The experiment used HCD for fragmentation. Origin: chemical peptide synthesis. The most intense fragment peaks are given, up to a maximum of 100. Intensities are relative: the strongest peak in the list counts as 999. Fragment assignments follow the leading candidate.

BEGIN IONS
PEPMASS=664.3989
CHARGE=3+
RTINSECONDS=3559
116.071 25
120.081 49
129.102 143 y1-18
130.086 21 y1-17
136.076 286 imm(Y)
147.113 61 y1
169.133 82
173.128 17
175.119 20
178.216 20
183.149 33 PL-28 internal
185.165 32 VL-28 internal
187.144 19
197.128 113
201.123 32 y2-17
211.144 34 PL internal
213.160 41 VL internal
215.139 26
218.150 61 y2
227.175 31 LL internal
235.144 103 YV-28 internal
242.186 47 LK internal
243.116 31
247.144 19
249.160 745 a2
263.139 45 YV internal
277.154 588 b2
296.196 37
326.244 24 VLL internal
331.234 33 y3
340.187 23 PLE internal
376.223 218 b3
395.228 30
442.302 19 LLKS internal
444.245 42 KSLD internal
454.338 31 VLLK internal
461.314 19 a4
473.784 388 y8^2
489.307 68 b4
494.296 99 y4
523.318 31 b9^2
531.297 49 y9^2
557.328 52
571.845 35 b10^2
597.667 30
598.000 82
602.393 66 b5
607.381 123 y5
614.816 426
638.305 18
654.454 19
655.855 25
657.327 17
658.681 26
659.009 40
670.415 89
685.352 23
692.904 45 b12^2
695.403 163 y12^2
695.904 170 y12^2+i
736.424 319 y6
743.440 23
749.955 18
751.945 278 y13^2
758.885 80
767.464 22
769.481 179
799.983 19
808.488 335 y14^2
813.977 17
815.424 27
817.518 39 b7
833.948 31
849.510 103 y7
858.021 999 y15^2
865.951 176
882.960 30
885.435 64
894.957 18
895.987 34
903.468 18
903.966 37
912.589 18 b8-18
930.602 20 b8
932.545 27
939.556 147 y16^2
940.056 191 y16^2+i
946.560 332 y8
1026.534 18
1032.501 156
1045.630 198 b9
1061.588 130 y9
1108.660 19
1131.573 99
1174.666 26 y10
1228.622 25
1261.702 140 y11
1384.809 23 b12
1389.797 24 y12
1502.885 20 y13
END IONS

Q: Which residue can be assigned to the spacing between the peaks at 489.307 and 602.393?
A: Delta = 113.086; match: leucine or isoleucine (L/I) (residue mass 113.084).

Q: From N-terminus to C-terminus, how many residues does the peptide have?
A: The peptide is 17 residues long.

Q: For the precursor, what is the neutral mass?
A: Multiplying (m/z − 1.00728) by 3 gives a neutral mass of 1990.175 Da.

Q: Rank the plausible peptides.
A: LYVLLKSLDPLEIYIAK
Posterior probability: 99%
Could also be: none in contention